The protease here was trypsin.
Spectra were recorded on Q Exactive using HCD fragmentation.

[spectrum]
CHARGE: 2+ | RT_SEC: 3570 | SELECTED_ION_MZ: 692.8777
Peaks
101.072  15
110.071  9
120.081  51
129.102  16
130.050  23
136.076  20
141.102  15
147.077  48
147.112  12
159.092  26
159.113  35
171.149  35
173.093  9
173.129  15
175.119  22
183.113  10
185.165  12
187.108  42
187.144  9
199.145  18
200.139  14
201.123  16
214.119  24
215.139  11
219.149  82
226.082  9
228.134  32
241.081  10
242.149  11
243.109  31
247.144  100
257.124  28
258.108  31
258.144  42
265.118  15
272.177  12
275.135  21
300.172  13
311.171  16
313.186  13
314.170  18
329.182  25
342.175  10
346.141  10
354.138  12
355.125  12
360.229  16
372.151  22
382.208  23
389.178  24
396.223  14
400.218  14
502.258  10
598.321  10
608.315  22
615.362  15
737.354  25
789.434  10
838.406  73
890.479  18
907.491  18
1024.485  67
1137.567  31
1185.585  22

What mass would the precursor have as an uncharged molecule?
Evaluating 2 × (m/z − 1.00728) gives 1383.741 Da.

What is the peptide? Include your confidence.
#1 SVAAAQLELLNQQ 99%

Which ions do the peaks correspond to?
101.072 Q immonium | 130.050 y1-NH3+ | 147.077 y1+ | 159.113 a2+ | 187.108 b2+ | 214.119 AAA internal | 242.149 VAA internal | 257.124 y2-H2O+ | 258.108 y2-NH3+ | 258.144 b3+ | 275.135 y2+ | 311.171 b4-H2O+ | 313.186 AQL internal | 329.182 b4+ | 342.175 AAAQ internal | 372.151 y3-NH3+ | 382.208 b5-H2O+ | 389.178 y3+ | 400.218 b5+ | 502.258 y4+ | 598.321 y5-NH3+
Probable co-eluting peptide: FVIWTESAFQR/2 at m/z 692.36, with 175.119 y1+ | 247.144 b2+ | 360.229 b3+ | 608.315 y5+ | 737.354 y6+ | 838.406 y7+ | 1024.485 y8+ | 1137.567 y9+